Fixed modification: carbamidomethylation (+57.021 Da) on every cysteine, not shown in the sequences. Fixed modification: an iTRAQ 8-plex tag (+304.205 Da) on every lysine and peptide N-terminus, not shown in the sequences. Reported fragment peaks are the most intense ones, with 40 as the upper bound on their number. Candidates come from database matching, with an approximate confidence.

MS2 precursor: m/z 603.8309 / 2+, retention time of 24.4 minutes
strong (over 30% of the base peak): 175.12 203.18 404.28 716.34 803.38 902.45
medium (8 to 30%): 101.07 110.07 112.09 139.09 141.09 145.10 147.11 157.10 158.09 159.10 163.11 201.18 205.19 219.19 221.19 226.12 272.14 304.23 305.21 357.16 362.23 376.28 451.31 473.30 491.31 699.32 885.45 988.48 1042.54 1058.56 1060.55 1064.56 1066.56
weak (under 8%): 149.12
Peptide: VSPQMANR
Est. probability: 0.90
PTMs: only the fixed ones
Theoretical neutral mass: 1205.6493 Da
Precursor error: -1.7 ppm
Matched intensity: 34%
Backbone bonds with an ion: 3 of 7
From protein: RNA 3'-terminal phosphate cyclase-like protein (RCL1, A0A8C2S5F2)
Protein positions: 200-207
Taxon: Capra hircus
Residues the ladder does not order: P3-N7
Labelled peaks:
101.07 → immonium Q
112.09 → immonium R-NH3
158.09 → y1-NH3
175.12 → y1
272.14 → y2-NH3
305.21 → tag ion
376.28 → a1
404.28 → b1
473.30 → b2-H2O
491.31 → b2
699.32 → y6-NH3
716.34 → y6
803.38 → y7

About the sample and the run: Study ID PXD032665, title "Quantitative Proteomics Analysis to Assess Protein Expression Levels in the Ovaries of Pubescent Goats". This sample is of Capra hircus origin. The sample: strain: Anhui white goat; material: ovary; itraq mix: prepubertal and pubertal ovaries. For digestion, trypsin was used. Mass spectrometer: Q Exactive HF.